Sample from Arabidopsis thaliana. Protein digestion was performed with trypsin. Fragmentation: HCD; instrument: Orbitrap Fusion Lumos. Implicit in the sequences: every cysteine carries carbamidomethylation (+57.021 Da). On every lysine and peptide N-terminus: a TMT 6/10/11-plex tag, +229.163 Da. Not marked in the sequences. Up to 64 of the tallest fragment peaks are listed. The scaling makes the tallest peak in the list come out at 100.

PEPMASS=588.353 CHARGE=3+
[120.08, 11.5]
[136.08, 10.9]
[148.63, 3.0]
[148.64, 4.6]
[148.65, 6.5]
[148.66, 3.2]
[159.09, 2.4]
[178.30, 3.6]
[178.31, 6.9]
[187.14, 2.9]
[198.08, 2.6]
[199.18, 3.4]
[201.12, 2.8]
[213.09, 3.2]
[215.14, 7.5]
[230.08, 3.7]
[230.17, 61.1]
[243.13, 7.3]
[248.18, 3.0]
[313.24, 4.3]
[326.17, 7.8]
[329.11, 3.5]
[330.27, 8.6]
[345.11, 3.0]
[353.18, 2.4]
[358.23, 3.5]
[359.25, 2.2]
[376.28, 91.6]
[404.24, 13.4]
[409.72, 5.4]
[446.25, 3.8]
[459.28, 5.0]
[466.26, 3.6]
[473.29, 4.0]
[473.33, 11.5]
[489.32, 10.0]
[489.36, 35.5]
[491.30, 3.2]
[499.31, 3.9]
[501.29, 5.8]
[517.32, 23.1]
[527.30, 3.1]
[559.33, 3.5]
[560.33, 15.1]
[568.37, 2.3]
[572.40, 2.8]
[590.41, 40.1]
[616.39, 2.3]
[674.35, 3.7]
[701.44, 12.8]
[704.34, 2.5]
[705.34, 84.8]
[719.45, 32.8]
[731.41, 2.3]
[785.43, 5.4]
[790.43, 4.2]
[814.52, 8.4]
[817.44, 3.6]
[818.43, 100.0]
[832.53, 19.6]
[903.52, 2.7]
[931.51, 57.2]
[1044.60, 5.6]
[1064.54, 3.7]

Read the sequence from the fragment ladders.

With m/z 588.353 and charge 3+, the precursor has a neutral mass of 1762.037 Da.

y ions in order from the C-terminus, measured from water plus a proton (19.018):
y1 376.28: +357.26 = K(+229.16)
y2 489.36: +113.08 = L/I
y3 590.41: +101.05 = T
y4 719.45: +129.04 = E
y5 832.53: +113.08 = L/I
Remainder from the last y ion to MH+: 930.51 = residues not identified by this step

b ladder, read from the N-terminal end, beginning with a proton (1.007):
b1 358.23: +357.22 = Q with the terminal +229.16
b2 459.28: +101.05 = T
b4 705.34: +246.06 = perhaps D + M (order unknown)
b5 818.43: +113.09 = L/I
b6 931.51: +113.08 = L/I
b7 1044.60: +113.09 = L/I

Sequence with mass gaps: QT[246.06]LLLETLK. Each L may be isoleucine.

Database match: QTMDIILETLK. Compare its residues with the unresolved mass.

The gap of 246.06 is MD, calculated 246.067.
The peptide's calculated mass is 1762.032 Da.

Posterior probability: 99%
Peaks accounted for:
TL-CO internal 187.14
TL internal 215.14
tag ion 230.17
LE internal 243.13
b1 358.23
y1-NH3 359.25
y1 376.28
b2 459.28
y2 489.36
y3-H2O 572.40
y3 590.41
y4-H2O 701.44
b4 705.34
y4 719.45
a5 790.43
y5-H2O 814.52
b5 818.43
y5 832.53
a6 903.52
b6 931.51
b7 1044.60